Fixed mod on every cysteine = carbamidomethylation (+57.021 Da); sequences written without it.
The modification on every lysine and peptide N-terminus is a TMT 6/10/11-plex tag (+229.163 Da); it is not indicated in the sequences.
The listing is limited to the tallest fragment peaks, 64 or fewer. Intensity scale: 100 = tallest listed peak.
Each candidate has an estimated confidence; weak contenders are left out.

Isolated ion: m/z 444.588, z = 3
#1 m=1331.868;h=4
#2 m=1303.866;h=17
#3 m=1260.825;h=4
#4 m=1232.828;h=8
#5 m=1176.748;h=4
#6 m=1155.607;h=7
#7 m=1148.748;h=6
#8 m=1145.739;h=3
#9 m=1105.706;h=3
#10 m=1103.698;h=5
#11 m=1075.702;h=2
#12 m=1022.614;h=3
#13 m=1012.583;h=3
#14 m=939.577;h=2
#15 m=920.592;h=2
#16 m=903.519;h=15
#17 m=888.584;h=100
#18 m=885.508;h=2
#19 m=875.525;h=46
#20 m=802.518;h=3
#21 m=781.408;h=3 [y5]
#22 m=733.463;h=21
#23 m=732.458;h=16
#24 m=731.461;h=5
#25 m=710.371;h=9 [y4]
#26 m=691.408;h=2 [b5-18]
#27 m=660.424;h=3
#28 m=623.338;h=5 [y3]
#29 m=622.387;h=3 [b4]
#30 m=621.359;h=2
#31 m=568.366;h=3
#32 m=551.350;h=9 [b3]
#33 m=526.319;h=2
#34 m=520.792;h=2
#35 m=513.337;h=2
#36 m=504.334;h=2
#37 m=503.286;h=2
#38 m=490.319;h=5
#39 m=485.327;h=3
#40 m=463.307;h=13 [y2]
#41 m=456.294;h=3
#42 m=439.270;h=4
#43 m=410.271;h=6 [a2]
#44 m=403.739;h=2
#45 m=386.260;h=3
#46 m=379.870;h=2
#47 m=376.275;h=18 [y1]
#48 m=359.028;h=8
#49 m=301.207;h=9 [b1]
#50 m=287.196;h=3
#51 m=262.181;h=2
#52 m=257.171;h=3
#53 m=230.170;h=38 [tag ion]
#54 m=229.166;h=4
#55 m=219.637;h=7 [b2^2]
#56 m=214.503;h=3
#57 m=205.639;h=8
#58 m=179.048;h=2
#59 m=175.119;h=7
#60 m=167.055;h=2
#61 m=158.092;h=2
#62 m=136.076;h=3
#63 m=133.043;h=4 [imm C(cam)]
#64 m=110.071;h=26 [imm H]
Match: AHLASCSK - 99%
Calculated monoisotopic mass: 1330.7433 Da
Intensity explained: 29%
Protein match: Zinc finger protein 512B (ZNF512B, Q96KM6)
Measured neutral mass: 1330.742 Da
Order not fixed by the main ion series: none

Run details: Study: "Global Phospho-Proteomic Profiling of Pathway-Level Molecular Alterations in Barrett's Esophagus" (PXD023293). The sample comes from Homo sapiens. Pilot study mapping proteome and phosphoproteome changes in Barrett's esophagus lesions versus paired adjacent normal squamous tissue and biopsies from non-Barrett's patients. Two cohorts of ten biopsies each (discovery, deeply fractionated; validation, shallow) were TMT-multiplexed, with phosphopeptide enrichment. Conditions of this sample: material: esophageal biopsy; multiplexed: Barrett's esophagus, paired adjacent normal and non-Barrett's control biopsies. The enzyme used for digestion was trypsin. Measurements were performed with Q Exactive HF-X as the instrument. Fragment peaks have been charge-reduced to 1+ wherever their charge could be determined.